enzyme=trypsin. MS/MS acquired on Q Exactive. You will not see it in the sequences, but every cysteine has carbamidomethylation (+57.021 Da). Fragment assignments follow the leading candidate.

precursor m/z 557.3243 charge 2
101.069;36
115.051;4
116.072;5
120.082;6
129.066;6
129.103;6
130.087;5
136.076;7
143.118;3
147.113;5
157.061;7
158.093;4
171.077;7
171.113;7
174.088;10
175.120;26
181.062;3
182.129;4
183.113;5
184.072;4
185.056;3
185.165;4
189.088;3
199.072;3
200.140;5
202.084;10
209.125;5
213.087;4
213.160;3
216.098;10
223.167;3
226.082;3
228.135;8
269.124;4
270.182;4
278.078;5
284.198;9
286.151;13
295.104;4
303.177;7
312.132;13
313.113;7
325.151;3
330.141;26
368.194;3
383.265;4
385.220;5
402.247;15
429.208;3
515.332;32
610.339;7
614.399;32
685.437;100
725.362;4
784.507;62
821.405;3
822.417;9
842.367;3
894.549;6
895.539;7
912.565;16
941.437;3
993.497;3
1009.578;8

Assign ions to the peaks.
y1+: 175.120
y2+: 303.177
y3+: 402.247
y4+: 515.332
y5+: 614.399
y6+: 685.437
y7+: 784.507
y8+: 912.565
b2+: 202.084
b3+: 330.141
b4+: 429.208
y1-NH3+: 158.093
y2-NH3+: 286.151
y3-NH3+: 385.220
y8-NH3+: 895.539
b2-H2O+: 184.072
b2-NH3+: 185.056
b3-H2O+: 312.132
b3-NH3+: 313.113
a2+: 174.088
internal VA-CO: 143.118
internal VA: 171.113
internal VL-CO: 185.165
internal QV-CO: 200.140
internal VL: 213.160
internal SQ: 216.098
internal QV: 228.135
internal VAV: 270.182
internal AVL: 284.198
internal VAVL: 383.265

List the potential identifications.
NSQVAVLVQR (confidence 0.99)

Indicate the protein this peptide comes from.
Uncharacterized protein (HMPREF9195_00840, A0AA87NSV0, Treponema medium), residues 298 to 307.

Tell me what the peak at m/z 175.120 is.
At m/z 175.120 the ion is y1+, which denotes the last residue (R), charge 1+.

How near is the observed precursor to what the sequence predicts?
Taking 557.3224 as the calculated m/z, the error equals +3.4 ppm.